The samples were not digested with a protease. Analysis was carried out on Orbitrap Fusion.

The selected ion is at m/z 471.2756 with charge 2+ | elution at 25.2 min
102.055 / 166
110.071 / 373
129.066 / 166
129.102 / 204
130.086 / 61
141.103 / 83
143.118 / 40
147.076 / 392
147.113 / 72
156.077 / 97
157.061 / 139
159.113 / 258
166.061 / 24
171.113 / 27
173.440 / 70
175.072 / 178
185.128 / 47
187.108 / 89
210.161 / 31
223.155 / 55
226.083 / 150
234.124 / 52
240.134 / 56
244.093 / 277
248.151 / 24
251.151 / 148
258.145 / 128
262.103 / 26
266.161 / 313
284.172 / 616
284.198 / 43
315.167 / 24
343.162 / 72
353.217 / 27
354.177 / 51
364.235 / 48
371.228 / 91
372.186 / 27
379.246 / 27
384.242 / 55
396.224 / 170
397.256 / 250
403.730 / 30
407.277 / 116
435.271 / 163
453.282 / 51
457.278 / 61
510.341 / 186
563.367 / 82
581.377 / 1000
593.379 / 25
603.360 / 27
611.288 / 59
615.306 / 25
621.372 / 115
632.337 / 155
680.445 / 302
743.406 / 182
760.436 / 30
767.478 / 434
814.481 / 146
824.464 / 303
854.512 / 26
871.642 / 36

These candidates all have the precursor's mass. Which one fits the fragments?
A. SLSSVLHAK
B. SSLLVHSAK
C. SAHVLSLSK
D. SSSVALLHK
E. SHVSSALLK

Answer: D
Matches (b and y ions) = 2 for A, 5 for B, 2 for C, 11 for D and 2 for E.

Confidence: near certain
Peaks accounted for:
m/z 110.071: immonium H
m/z 129.102: y1-H2O
m/z 130.086: y1-NH3
m/z 143.118: VA-CO internal
m/z 147.076: a2
m/z 147.113: y1
m/z 157.061: b2-H2O
m/z 159.113: SV-CO internal
m/z 171.113: VA internal
m/z 175.072: b2
m/z 185.128: AL internal
m/z 187.108: SV internal
m/z 223.155: LH-CO internal
m/z 240.134: SVA-H2O internal
m/z 244.093: b3-H2O
m/z 251.151: LH internal
m/z 258.145: SVA internal
m/z 262.103: b3
m/z 266.161: y2-H2O
m/z 284.172: y2
m/z 284.198: VAL internal
m/z 343.162: b4-H2O
m/z 364.235: LLH internal
m/z 371.228: SVAL internal
m/z 379.246: y3-H2O
m/z 384.242: y7 2+
m/z 397.256: y3
m/z 435.271: ALLH internal
m/z 510.341: y4
m/z 581.377: y5
m/z 680.445: y6
m/z 767.478: y7
m/z 854.512: y8